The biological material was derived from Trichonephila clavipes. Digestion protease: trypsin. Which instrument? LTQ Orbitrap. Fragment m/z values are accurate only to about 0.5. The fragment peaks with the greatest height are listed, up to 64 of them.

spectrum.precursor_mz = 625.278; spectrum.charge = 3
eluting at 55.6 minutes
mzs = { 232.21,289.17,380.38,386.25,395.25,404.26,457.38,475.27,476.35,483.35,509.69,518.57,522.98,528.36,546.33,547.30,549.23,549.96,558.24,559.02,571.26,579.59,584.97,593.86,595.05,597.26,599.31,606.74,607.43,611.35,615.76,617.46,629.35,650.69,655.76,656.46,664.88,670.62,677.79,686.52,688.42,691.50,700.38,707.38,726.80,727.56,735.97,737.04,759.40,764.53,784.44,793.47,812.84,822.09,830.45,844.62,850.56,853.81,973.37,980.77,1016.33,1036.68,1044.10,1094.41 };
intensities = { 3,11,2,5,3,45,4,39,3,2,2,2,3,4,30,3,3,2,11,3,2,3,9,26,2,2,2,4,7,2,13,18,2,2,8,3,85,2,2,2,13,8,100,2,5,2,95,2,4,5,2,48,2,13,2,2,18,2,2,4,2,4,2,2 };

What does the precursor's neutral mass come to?
The calculation (m/z − 1.00728) × 3 returns 1872.812 Da.

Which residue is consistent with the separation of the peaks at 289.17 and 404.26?
The interval measures 115.09 and matches aspartate (D), residue mass 115.03.

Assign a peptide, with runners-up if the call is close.
GGYGGHGGGSDAAAAAAAADGGR
Match confidence: secure

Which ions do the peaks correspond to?
232.21 is y2, 289.17 is y3, 404.26 is y4, 475.27 is y5, 546.33 is y6, 617.46 is y7, 688.42 is y8, 759.40 is y9, 522.98 is b13^2+, 593.86 is b15^2+, 629.35 is b16^2+, 664.88 is b17^2+, 735.97 is b19^2+, 793.47 is b20^2+, 822.09 is b21^2+, 850.56 is b22^2+, 386.25 is y4-H2O, 528.36 is y6-H2O, 599.31 is y7-H2O, 607.43 is y15-H2O^2+, 584.97 is b15-H2O^2+, 691.50 is b18-H2O^2+, 558.24 is b14^2+ or a7, 700.38 is b9 or b18^2+, 476.35 is y5 13C, 547.30 is y6 13C

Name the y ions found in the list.
y2, y3, y4, y5, y6, y7, y8 and y9.

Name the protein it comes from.
Major ampullate spidroin 3B variant 1 (MaSp3B1, A0A8X6WL15), residues 1120 to 1142.

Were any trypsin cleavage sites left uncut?
No missed sites.

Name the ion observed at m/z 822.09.
The ion b21^2+ accounts for m/z 822.09: the first 21 residues (GGYGGHGGGSDAAAAAAAADG), charge 2+.